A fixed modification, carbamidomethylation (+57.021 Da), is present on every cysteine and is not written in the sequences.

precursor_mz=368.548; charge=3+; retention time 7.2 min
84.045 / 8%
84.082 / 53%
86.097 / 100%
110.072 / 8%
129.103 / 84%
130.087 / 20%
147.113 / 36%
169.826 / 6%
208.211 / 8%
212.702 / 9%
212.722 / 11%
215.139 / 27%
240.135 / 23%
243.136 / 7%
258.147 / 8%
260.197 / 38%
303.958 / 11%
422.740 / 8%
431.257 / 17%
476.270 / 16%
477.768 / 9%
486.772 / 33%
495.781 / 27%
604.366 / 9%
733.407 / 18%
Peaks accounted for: 147.113: y1, 260.197: y2, 476.270: y4, 604.366: y5, 733.407: y6, 431.257: y7^2, 495.781: y8^2, 243.136: b2, 129.103: y1-18, 130.087: y1-17, 422.740: y7-17^2, 486.772: y8-18^2, 215.139: a2, 240.135: internal-EK-18, 258.147: internal-EK, 84.045: imm E-18, 84.082: imm K-17, 86.097: imm L/I
Match: LEKEKSELK
Estimated confidence: confident
Modified residues: none; Formula: C48H86N12O17; Calculated mass: 1102.6234 Da; Backbone bonds with an ion: 7 of 8; Neutral mass: 1102.622 Da

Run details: organism=Mus musculus. Digest: trypsin. MS2 spectra: HCD, acquired on Q Exactive HF.